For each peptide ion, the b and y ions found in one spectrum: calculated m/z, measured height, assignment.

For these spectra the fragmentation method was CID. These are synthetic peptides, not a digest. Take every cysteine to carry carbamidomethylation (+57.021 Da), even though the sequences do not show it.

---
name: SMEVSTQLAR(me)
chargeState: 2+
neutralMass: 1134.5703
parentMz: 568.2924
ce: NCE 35
moz: [189.135,219.080,260.172,301.685,345.201,348.122,373.256,394.735,447.191,459.256,501.314,524.776,534.223,602.362,635.271,689.394,763.329,788.462,876.413,917.505,947.450]
rel_int: [28,23,27,2,2,35,29,3,57,28,25,27,20,35,6,100,16,55,24,49,20]
annotation: ["y1","b2","y2","y5 2+","y6 2+","b3","y3","y7 2+","b4","y8 2+","y4","y9 2+","b5","y5","b6","y6","b7","y7","b8","y8","b9"]

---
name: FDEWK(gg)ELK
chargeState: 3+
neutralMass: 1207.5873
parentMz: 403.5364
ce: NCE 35
moz: [130.602,147.113,195.123,260.197,263.103,316.192,389.239,392.145,409.232,410.685,473.753,475.206,531.748,578.225,631.377,817.457,820.362,949.405]
rel_int: [1,35,1,78,54,62,65,44,16,9,33,34,100,37,15,6,2,5]
annotation: ["y2 2+","y1","y3 2+","y2","b2","y4 2+","y3","b3","y5 2+","b5 2+","y6 2+","b6 2+","b7 2+","b4","y4","y5","b5","b6"]

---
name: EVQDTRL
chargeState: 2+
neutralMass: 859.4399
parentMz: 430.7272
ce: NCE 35
moz: [132.102,229.118,252.642,288.203,316.672,357.177,365.180,389.251,472.204,504.278,632.336,729.353,731.405]
rel_int: [19,15,3,55,47,21,8,65,7,100,35,4,1]
annotation: ["y1","b2","y4 2+","y2","y5 2+","b3","b6 2+","y3","b4","y4","y5","b6","y6"]

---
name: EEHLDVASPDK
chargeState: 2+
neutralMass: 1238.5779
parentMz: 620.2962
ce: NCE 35
moz: [359.193,396.151,446.225,491.254,509.235,517.262,547.243,555.775,723.331,731.357,794.368,844.441,881.400,981.500,1093.480]
rel_int: [27,14,23,100,9,18,9,14,5,45,9,32,9,5,5]
annotation: ["y3","b3","y4","y9 2+","b4","y5","b10 2+","y10 2+","b6","y7","b7","y8","b8","y9","b10"]

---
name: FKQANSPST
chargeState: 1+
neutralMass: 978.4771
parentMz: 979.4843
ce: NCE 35
moz: [304.150,391.182,404.229,475.266,505.225,576.262,589.309,676.341,704.321,773.394,832.416,860.426]
rel_int: [7,1,16,10,1,10,40,100,19,10,9,39]
annotation: ["y3","y4","b3","b4","y5","y6","b5","b6","y7","b7","y8","b8"]

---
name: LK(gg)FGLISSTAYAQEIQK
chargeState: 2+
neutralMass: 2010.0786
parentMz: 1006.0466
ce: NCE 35
moz: [356.229,388.255,503.298,517.298,526.275,560.319,569.791,645.357,648.353,673.403,716.394,726.391,786.487,812.422,828.436,868.965,873.519,879.457,932.994,949.505,950.494,960.551,1051.542,1061.599,1132.636,1138.574,1225.606,1295.699,1338.690,1366.737,1451.774,1494.795,1508.796,1623.838,1655.864,1736.922]
rel_int: [7,4,13,9,2,7,5,8,1,24,21,1,54,3,2,1,16,25,3,25,21,10,17,8,16,27,100,16,47,9,8,6,26,6,48,9]
annotation: ["b2","y3","b3","y4","y9 2+","b4","y10 2+","y5","b11 2+","b5","y6","y13 2+","b6","b14 2+","y15 2+","b15 2+","b7","y7","b16 2+","y16 2+","y8","b8","y9","b9","b10","y10","y11","b11","y12","b12","y13","b13","y14","b14","y15","b15"]

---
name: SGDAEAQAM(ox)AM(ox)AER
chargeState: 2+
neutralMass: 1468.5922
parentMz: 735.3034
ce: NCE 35
moz: [260.088,304.162,331.125,375.199,460.167,505.723,522.234,531.205,570.245,593.271,605.763,659.263,663.277,691.787,740.307,811.344,877.336,939.402,948.373,1010.439,1095.408,1139.482,1166.445,1295.488]
rel_int: [6,5,8,24,22,3,24,26,7,34,17,29,5,8,4,100,14,76,11,89,22,16,9,20]
annotation: ["b3","y2","b4","y3","b5","y9 2+","y4","b6","y10 2+","y5","y11 2+","b7","y12 2+","y13 2+","y6","y7","b9","y8","b10","y9","b11","y10","b12","b13"]

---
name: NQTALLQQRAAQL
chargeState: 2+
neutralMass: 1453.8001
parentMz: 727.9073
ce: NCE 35
moz: [243.109,260.160,331.198,344.156,402.235,415.194,527.294,528.278,556.333,558.336,562.812,598.331,606.857,641.362,662.360,670.886,686.394,769.420,814.453,897.479,927.537,1040.621,1053.580,1111.658,1124.617,1195.654,1212.706,1340.765]
rel_int: [6,7,2,2,3,1,1,7,2,13,8,20,11,14,91,100,16,4,17,6,11,8,10,6,14,38,6,3]
annotation: ["b2","y2","y3","b3","y4","b4","b9 2+","b5","y10 2+","y5","b10 2+","b11 2+","y11 2+","b6","b12 2+","y12 2+","y6","b7","y7","b8","y8","y9","b9","y10","b10","b11","y11","y12"]

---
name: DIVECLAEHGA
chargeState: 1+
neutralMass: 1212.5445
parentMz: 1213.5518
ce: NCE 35
moz: [413.178,457.229,484.215,597.299,617.260,730.344,757.330,801.381,886.372,930.424,985.441,1067.483,1098.525,1124.504]
rel_int: [3,2,6,5,3,9,14,19,10,28,8,100,18,52]
annotation: ["y4","b4","y5","y6","b5","b6","y7","b7","y8","b8","y9","b9","y10","b10"]

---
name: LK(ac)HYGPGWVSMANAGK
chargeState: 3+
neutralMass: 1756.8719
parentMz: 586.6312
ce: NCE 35
moz: [204.134,275.171,284.197,339.666,369.700,389.214,398.211,421.256,460.251,482.239,491.251,510.750,540.785,559.277,591.292,641.341,649.821,669.319,678.324,685.340,738.393,742.361,777.392,777.880,795.415,806.390,822.901,963.472,981.494,1080.562]
rel_int: [1,2,2,2,1,12,3,2,21,7,50,2,94,9,5,7,7,2,100,7,3,2,28,7,4,3,1,2,11,3]
annotation: ["y2","y3","b2","y7 2+","b6 2+","y4","b7 2+","b3","y5","y9 2+","b8 2+","y10 2+","b9 2+","y11 2+","y6","b5","b11 2+","y13 2+","y7","b12 2+","b6","b13 2+","y8","b14 2+","b7","b15 2+","y15 2+","y9","b8","b9"]